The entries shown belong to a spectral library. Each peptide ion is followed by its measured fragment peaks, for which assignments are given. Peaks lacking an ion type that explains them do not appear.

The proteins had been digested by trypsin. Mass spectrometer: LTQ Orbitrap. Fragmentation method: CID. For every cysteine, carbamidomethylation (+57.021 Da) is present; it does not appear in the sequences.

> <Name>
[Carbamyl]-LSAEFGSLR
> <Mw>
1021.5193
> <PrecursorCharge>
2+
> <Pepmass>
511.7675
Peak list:
175.119	8.3 = y1,
226.118	17.2 = b2-18,
244.128	5.7 = b2,
288.118	9.6 = internal SAE,
288.203	18.4 = y2,
297.156	32.4 = b3-18,
315.166	4.8 = b3,
375.235	46.4 = y3,
414.246	5.8 = y4-18,
416.213	2.3 = a4,
424.716	6.3 = y8-18(2+),
426.198	11.6 = b4-18,
432.256	100.0 = y4,
435.187	5.6 = internal SAEF,
444.209	65.9 = b4,
502.760	6.4 = precursor-18(2+),
561.313	6.6 = y5-18,
573.265	3.2 = b5-18,
579.324	68.9 = y5,
591.276	27.9 = b5,
648.297	18.0 = b6,
708.366	20.6 = y6,
735.331	4.2 = b7,
779.403	5.9 = y7,
830.404	2.4 = b8-18,
866.434	12.6 = y8
$$$$
Match probability: 0.90